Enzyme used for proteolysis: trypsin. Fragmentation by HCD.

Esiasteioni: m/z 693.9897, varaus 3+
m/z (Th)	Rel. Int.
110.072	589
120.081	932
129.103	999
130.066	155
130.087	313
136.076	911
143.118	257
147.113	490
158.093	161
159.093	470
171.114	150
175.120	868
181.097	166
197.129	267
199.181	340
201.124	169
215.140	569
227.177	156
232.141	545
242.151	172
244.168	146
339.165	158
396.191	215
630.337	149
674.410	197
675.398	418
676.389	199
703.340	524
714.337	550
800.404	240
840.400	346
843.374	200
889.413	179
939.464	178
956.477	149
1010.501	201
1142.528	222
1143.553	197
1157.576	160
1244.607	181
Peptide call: SHPGGPPVAEFDWGTGDTPR
Confidence in the match: 0.60
Precursor neutral mass: 2078.947 Da
Fragment assignments: immonium H = 110.07 | immonium F = 120.08 | y1-NH3 = 158.09 | immonium W = 159.09 | y1 = 175.12 | y7 = 703.34 | b9 = 800.40 | y8 = 889.41